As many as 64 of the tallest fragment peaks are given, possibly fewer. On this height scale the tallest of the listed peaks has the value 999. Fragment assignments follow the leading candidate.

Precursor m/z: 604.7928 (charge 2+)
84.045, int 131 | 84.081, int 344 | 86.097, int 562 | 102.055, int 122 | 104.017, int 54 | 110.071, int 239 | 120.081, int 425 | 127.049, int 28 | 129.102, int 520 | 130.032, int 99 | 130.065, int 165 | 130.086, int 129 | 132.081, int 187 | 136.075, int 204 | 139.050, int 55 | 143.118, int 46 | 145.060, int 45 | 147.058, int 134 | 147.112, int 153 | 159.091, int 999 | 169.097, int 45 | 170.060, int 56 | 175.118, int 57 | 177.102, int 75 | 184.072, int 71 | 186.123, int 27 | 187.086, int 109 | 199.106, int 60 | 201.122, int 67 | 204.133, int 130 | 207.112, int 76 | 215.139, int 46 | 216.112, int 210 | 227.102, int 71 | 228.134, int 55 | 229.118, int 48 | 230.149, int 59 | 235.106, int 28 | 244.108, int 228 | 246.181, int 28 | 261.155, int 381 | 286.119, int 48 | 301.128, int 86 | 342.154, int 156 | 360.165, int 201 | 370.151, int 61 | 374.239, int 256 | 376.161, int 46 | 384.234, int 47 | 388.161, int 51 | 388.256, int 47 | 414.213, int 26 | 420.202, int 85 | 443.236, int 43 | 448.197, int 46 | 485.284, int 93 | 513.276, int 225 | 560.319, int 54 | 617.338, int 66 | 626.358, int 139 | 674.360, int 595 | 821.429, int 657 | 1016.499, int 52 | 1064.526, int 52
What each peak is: 84.081 (immonium K-NH3); 86.097 (immonium L/I); 120.081 (immonium F); 127.049 (b2-H2O); 129.102 (y1-H2O); 130.086 (y1-NH3); 145.060 (b2); 147.112 (y1); 159.091 (immonium W); 184.072 (b3-H2O); 186.123 (y2-H2O); 204.133 (y2); 216.112 (int(GW-CO)); 228.134 (int(LGG)); 244.108 (int(GW)); 261.155 (y3); 301.128 (int(GGW)); 360.165 (a4); 370.151 (b4-H2O); 374.239 (y4); 388.161 (b4); 414.213 (int(GGWL)); 448.197 (int(GWFG)); 560.319 (y5); 617.338 (y6); 674.360 (y7); 821.429 (y8); 1064.526 (y10)
Best candidate: GSGWFGGWLGGK (0.90)
Modifications: none
Formula: C58H77N15O14
Monoisotopic mass: 1207.5774 Da
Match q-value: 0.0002
Protein: VPS13A_C (MEDL_35130, A0A8S3SSJ1)
Position in protein: 21-32
Organism: Mytilus edulis

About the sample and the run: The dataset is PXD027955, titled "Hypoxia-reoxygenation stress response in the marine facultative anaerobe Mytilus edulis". Sample organism: Mytilus edulis. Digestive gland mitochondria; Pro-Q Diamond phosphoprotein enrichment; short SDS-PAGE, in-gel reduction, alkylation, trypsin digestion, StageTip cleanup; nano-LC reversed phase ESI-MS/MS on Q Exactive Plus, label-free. Sample details: material: digestive gland mitochondria; extract: phosphoprotein enrichment; treatment: hypoxia-reoxygenation (10 min anoxia, 15 min reoxygenation). The protease here was trypsin.